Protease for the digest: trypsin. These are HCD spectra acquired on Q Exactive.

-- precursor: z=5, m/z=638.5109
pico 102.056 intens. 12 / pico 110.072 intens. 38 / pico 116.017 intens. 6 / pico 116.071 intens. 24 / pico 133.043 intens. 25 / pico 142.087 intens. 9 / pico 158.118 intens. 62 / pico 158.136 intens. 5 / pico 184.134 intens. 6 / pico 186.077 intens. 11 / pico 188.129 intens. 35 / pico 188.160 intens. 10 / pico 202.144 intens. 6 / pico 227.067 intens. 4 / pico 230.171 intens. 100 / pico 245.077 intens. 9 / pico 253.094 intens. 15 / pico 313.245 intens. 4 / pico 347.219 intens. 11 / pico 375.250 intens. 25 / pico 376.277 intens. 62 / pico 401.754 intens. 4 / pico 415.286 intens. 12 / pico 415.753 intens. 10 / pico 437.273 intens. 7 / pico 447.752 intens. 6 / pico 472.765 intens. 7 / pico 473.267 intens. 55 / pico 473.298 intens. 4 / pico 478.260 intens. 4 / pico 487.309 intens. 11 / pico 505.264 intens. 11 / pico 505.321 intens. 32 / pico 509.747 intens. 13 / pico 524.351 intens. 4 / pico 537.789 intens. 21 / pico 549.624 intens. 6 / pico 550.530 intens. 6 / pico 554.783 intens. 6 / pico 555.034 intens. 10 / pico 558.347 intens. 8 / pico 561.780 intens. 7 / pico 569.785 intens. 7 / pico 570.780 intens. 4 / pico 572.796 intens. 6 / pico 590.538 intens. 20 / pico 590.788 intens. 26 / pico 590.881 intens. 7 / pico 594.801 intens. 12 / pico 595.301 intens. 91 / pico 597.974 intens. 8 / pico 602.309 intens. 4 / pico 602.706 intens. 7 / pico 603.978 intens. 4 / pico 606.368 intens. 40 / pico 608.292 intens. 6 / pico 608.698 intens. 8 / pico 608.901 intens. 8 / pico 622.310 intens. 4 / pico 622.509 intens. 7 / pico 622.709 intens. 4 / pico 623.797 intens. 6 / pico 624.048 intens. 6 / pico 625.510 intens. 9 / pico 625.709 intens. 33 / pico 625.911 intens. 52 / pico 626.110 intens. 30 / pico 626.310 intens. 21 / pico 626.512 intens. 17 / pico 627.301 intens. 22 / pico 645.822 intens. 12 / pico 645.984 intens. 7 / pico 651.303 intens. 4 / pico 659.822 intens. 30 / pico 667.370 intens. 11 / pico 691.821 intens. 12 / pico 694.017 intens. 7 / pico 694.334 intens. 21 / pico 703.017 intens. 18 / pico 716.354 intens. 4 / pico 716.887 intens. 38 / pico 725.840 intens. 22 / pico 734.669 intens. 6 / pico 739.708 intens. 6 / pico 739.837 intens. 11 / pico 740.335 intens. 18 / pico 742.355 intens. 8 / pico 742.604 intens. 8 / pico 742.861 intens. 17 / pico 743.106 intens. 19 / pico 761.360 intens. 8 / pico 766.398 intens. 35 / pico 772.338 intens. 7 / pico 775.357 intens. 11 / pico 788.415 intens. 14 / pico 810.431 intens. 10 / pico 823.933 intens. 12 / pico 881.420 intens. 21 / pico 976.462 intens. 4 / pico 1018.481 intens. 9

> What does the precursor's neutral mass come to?
Multiplying (m/z − 1.00728) by 5 gives a neutral mass of 3187.518 Da.

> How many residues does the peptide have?
18 amino acid residues.

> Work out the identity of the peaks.
376.28 y1 +K[+229.1629]
505.32 y2 +E
606.37 y3 +T
766.40 y4 +C[+57.0215]
881.42 y5 +D
1018.48 y6 +H
509.75 y6^2
716.89 y8^2 +GK[+229.1629]
478.26 y8^3
788.42 y9^2 +E[+14.0157]
823.93 y10^2 +A
549.62 y10^3
645.98 y12^3 +EC[+57.0215]
447.75 b3^2 +[+229.1629]-M[+15.9949]C[+57.0215]K[+229.1629]
505.26 b4^2 +D
569.79 b5^2 +E
627.30 b6^2 +D
691.82 b7^2 +E
487.31 y2-18
625.71 parent-64^5
558.35 internal-E[+14.0157]GK[+229.1629]
667.37 internal-GK[+229.1629]HD
102.06 imm E
110.07 imm H
133.04 imm C(cam)
230.17 tag ion
625.91 parent-64^5+i
626.11 parent-64^5+2i
626.31 parent-64^5+3i

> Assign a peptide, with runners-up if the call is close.
[+229.1629]-M[+15.9949]C[+57.0215]K[+229.1629]DEDEC[+57.0215]AE[+14.0157]GK[+229.1629]HDC[+57.0215]TEK[+229.1629]
Confidence: strong, 90%
Other candidates: n/a

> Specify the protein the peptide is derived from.
Fibrillin-1 (Fbn1, Q61554), residues 2246 to 2263.

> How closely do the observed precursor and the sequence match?
Calc. m/z 638.5086, error +3.6 ppm.